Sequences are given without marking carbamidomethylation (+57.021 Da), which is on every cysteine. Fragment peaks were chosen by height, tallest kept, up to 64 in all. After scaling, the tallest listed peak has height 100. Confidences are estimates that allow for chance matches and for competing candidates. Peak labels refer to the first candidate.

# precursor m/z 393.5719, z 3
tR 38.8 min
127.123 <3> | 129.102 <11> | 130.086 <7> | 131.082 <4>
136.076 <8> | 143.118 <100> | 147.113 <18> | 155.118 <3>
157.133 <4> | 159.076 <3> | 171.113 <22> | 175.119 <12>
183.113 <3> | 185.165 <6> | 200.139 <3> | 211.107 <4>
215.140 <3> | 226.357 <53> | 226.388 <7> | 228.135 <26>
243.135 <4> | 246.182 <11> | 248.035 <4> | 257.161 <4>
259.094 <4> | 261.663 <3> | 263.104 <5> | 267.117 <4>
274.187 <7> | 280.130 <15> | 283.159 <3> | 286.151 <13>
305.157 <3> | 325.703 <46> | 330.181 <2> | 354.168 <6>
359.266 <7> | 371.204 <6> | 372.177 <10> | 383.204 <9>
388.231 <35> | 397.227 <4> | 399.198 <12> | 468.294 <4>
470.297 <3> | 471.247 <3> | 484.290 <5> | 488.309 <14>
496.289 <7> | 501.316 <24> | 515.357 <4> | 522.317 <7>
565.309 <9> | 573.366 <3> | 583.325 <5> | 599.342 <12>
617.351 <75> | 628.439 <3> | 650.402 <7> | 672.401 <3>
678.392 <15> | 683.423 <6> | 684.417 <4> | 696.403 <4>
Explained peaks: 175.12 -> y1 +R, 274.19 -> y2 +V, 388.23 -> y3 +N, 501.32 -> y4 +I, 683.42 -> y6 +S(-18.01)L, 286.15 -> b2 +RE, 383.20 -> b3 +P, 496.29 -> b4 +L, 565.31 -> b5 +S(-18.01), 283.16 -> b5++, 678.39 -> b6 +L, 257.16 -> y2-NH3, 371.20 -> y3-NH3, 484.29 -> y4-NH3, 468.29 -> a4, 650.40 -> a6
Putative peptide: REPLS(-18.01)LINVR, 0.85
Molecular formula: C52H91N17O14
Matched intensity: 23%
Bonds covered: 8 of 9
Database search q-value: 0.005
Protein: Serine/threonine-protein phosphatase PGAM5, mitochondrial (PGAM5, Q96HS1)
Protein positions: 65-74
Taxon: Homo sapiens
Measured neutral mass: 1177.694 Da
Order not fixed by the main ion series: R1-E2

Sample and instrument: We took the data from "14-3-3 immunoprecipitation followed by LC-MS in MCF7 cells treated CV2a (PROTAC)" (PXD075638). The sample was sourced from Homo sapiens. Digestion: trypsin. For these measurements the instrument was Orbitrap Exploris 480 and fragmentation was done by HCD.